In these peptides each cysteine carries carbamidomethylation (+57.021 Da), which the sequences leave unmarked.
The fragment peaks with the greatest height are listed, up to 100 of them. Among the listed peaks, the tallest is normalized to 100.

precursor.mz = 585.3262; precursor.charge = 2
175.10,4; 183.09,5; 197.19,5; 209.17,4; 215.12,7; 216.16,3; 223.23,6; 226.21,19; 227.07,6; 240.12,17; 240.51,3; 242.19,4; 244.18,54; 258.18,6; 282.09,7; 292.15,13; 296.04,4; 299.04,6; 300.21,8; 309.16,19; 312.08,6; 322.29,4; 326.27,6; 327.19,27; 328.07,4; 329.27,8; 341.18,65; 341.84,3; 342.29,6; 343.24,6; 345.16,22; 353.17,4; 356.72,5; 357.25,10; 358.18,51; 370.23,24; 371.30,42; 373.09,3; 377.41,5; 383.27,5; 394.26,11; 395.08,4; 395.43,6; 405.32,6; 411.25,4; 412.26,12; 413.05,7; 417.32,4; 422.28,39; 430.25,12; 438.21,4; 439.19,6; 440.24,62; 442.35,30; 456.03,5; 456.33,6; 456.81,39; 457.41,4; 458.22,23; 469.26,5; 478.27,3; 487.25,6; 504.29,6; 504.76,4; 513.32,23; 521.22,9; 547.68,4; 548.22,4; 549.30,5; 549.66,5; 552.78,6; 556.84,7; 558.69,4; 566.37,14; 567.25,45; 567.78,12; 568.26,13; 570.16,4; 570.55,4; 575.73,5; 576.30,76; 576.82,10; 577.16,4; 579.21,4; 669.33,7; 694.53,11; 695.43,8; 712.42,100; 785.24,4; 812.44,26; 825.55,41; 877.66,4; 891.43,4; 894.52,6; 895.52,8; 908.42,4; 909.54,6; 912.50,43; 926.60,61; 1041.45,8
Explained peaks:
- 244.18: y2
- 358.18: y3
- 487.25: y4
- 712.42: y6
- 825.55: y7
- 912.50: y8
- 456.81: y8++
- 513.32: y9++
- 258.18: b3
- 345.16: b4
- 458.22: b5
- 812.44: b8
- 926.60: b9
- 226.21: y2-H2O
- 341.18: y3-NH3
- 469.26: y4-H2O
- 566.37: y5-H2O
- 567.25: y5-NH3
- 894.52: y8-H2O
- 895.52: y8-NH3
- 240.12: b3-H2O
- 327.19: b4-H2O
- 440.24: b5-H2O
- 908.42: b9-H2O
- 909.54: b9-NH3
- 430.25: a5
- 576.30: precursor-H2O++
Proposed peptide: GSLSLKPENPK (confident)
Formula: C51H88N14O17
Error: -6.3 ppm
Intensity explained: 61%
Organism: Prymnesium parvum
Precursor neutral mass: 1168.638 Da
Residues the ladder does not order: G1-S2, K6-P7, P10-K11

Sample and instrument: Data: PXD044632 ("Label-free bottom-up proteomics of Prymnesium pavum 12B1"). The material is from Prymnesium parvum. Recorded for this sample: strain: 12B1; material: lyophilized cell pellet; extract: tryptic peptides (urea/SDS lysate). Digestion: trypsin. Recorded with CID fragmentation (instrument: Orbitrap Fusion). Fragment m/z values are accurate only to about 0.5.